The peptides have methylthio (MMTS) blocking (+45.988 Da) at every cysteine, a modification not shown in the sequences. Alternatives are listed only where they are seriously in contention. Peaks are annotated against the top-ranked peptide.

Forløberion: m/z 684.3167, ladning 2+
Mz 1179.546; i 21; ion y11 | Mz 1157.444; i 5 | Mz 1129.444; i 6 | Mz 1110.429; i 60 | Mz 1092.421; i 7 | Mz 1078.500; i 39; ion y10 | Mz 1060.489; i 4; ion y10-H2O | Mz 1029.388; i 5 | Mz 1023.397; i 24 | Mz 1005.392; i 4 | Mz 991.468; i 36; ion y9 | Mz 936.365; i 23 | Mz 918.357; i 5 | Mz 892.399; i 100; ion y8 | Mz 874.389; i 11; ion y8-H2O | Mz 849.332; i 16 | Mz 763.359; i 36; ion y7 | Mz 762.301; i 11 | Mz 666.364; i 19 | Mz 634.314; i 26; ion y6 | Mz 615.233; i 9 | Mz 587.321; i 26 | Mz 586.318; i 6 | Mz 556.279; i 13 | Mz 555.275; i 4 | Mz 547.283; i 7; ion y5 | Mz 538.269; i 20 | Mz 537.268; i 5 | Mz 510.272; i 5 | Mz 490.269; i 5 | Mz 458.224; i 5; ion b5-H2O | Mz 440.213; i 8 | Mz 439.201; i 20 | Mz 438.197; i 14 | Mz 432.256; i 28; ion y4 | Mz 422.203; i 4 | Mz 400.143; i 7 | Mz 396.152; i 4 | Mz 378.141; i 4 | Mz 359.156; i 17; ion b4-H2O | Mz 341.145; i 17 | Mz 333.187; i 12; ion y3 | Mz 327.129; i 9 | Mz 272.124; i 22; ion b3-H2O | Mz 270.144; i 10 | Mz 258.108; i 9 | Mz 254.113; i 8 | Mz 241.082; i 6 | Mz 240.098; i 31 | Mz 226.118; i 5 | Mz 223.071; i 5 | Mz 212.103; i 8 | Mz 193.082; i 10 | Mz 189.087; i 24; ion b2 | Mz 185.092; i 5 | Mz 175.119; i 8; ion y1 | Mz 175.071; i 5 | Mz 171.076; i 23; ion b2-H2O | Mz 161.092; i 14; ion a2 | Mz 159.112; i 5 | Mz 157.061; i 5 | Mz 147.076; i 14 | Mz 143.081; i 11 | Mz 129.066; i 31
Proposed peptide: STTSVEESDVGTR
Estimated confidence: high, 99%
Modified residues: none
Calculated mass: 1366.6212 Da
Error: -1.7 ppm
Intensity explained: 45%
Bonds covered: 10 of 12
Neutral mass: 1366.619 Da

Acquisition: Taxonomy: Marchantia polymorpha. The proteins were cleaved with trypsin. Data were collected with HCD fragmentation on Orbitrap Exploris 480.